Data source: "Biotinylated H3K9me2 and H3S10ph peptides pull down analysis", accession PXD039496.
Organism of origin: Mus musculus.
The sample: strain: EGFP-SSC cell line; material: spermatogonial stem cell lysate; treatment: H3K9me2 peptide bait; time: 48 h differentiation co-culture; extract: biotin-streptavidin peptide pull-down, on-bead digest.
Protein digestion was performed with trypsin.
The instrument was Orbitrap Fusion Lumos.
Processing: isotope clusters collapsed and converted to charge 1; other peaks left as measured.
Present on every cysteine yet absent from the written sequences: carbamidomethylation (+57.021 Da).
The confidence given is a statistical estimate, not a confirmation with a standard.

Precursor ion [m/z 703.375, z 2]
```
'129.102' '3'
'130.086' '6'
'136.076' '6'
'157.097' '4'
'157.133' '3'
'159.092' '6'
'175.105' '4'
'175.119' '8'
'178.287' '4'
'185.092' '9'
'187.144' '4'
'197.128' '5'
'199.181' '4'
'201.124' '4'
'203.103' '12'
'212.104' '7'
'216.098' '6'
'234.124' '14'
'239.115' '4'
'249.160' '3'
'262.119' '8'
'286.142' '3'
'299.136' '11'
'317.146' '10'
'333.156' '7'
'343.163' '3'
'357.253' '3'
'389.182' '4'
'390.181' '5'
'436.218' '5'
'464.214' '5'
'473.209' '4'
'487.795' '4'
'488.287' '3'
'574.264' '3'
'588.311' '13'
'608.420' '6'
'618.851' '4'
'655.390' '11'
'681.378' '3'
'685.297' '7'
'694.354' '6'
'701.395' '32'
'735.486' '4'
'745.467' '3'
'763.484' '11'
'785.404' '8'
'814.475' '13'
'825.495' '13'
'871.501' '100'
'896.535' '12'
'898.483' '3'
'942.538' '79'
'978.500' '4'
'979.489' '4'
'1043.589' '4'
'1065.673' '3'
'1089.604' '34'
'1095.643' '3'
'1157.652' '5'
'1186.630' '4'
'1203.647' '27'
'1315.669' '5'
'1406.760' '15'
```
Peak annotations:
mz,ion
175.119,y_1 +R
588.311,y_5
701.395,y_6 +L
814.475,y_7 +I
871.501,y_8 +G
942.538,y_9 +A
1089.604,y_10 +F
1203.647,y_11 +N
203.103,b_2 +TT
317.146,b_3 +N
464.214,b_4 +F
1186.630,y_11-17
185.092,b_2-18
299.136,b_3-18
574.264,b_6-18
175.105,a_2
436.218,a_4
216.098,internal TN
234.124,internal NF-28
262.119,internal NF
333.156,internal NFA
Peptide call: TTNFAGILS(fo)QGLR - 85%
PTMs: formylation on S9
Share of listed intensity explained: 64%
Cleavages seen: 8 of 12
Protein: Poly [ADP-ribose] polymerase 1 (Parp1, P11103)
Location: 865-877
Organism: Mus musculus
Observed mass: 1404.735 Da